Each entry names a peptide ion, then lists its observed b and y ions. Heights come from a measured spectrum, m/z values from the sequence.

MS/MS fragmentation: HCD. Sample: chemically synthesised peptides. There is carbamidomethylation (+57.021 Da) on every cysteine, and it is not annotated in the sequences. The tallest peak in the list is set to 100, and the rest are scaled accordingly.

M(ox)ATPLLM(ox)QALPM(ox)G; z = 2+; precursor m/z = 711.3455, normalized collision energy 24
(219.080 6) b2|(223.075 3) y2|(320.127 100) y3|(433.212 5) y4|(504.249 1) y5|(530.264 2) b5|(632.307 2) y6|(643.348 4) b6|(779.343 3) y7|(790.384 3) b7
(892.427 1) y8|(918.442 2) b8|(989.479 7) b9|(1102.563 29) y10

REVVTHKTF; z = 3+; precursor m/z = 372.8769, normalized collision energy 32
(166.086 15) y1|(266.648 6) y4(2+)|(286.151 48) b2|(385.219 100) b3|(395.229 17) y3|(425.748 13) b7(2+)|(476.272 6) b8(2+)|(484.288 29) b4|(532.288 10) y4|(585.336 20) b5
(633.336 8) y5|(722.394 13) b6

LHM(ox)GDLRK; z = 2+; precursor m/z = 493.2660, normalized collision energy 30
(147.113 27) y1|(251.150 96) b2|(398.186 8) b3|(416.298 53) y3|(420.213 5) b7(2+)|(436.724 100) y7(2+)|(570.234 19) b5|(588.346 25) y5|(735.382 65) y6

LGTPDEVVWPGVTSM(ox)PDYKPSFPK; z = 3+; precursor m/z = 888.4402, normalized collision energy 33
(147.113 13) y1|(171.113 4) b2|(244.166 61) y2|(272.160 34) b3|(391.234 10) y3|(478.266 5) y4|(539.782 20) y9(2+)|(575.319 63) y5|(613.283 8) b6|(613.300 8) y10(2+)
(703.414 7) y6|(707.340 7) y12(2+)|(712.351 15) b7|(785.385 5) y14(2+)|(811.420 15) b8|(833.911 100) y15(2+)|(866.477 27) y7|(926.951 42) y16(2+)|(976.485 6) y17(2+)|(981.504 8) y8
(997.499 12) b9|(1078.557 77) y9|(1225.592 12) y10|(1312.624 9) y11|(1413.672 10) y12|(1666.815 14) y15